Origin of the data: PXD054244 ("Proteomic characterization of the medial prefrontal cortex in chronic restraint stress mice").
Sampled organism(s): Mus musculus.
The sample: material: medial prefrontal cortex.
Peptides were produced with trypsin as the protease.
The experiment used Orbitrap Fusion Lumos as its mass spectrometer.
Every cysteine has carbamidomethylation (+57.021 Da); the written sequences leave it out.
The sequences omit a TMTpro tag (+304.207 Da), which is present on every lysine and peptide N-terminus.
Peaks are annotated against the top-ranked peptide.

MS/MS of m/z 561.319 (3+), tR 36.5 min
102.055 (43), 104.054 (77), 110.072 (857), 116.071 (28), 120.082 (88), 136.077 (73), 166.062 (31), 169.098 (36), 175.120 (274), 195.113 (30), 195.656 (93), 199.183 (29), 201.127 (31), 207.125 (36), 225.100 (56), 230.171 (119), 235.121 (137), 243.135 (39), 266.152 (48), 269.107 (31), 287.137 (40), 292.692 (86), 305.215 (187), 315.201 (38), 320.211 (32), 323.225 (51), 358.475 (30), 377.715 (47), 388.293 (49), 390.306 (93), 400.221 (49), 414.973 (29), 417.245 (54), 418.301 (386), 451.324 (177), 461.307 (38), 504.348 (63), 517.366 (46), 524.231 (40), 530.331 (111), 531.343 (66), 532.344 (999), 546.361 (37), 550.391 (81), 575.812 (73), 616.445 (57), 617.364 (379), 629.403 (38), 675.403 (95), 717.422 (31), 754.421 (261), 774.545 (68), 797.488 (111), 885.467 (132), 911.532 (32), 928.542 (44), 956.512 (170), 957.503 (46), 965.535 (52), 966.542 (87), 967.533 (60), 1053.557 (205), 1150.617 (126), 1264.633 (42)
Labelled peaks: 175.120: y1 +R, 417.245: y3 +LE, 530.331: y4 +I, 617.364: y5 +S, 754.421: y6 +H, 377.715: y6^2, 885.467: y7 +M, 956.512: y8 +A, 1053.557: y9 +P, 1150.617: y10 +P, 575.812: y10^2, 1264.633: y11 +N, 418.301: b1 +I, 532.344: b2 +N, 629.403: b3 +P, 797.488: b5 +PA, 928.542: b6 +M, 287.137: y2-17, 400.221: y3-17, 390.306: a1, 504.348: a2, 169.098: int. PA, 195.113: int. PP, 225.100: int. HS, 243.135: int. LE, 266.152: int. PPA, 269.107: int. MH, 524.231: int. PAMHS, 102.055: immonium E, 104.054: immonium M, 110.072: immonium H, 305.215: tag ion
Proposed peptides:
1. INPPAMHSILER: 0.99
Molecular formula: C68[13C]7H125N19[15N]2O20S
Monoisotopic mass: 1680.9306 Da
Protein match: Autophagy-related protein 2 homolog B (Atg2b, Q80XK6)
Precursor neutral mass: 1680.935 Da
Residues whose order the peaks leave open: L10-E11